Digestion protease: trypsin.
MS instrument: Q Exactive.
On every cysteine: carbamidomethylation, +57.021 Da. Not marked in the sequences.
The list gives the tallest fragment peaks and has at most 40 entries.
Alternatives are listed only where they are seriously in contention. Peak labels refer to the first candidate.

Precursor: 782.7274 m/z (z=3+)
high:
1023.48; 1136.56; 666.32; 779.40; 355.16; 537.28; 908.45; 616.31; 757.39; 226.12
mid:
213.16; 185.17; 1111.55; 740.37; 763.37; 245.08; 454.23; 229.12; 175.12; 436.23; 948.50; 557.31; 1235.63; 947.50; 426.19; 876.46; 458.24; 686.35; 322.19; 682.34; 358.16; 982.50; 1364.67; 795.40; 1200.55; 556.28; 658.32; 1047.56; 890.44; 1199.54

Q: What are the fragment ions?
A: y1 = 175.12, a2 = 185.17, b2 = 213.16, internal PQ = 226.12, internal VE = 229.12, internal DE = 245.08, y2 = 322.19, internal PQE = 355.16, internal IDE = 358.16, internal EAPQ = 426.19, y3 = 436.23, internal PQEV = 454.23, b4 = 458.24, y4 = 537.28, b5 = 557.31, y5 = 666.32, internal PQEVID = 682.34, b6 = 686.35, b7-NH3 = 740.37, b7 = 757.39, y6 = 779.40, y13++ = 795.40, y7-H2O = 890.44, y7 = 908.45, b9 = 982.50, y8 = 1023.48, b10 = 1111.55, y9 = 1136.56, y10 = 1235.63, y11 = 1364.67

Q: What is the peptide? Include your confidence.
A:
1. VLMNVEAPQEVIDELETNFR	near certain

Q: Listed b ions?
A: b2, b4, b5, b6, b7, b9 and b10.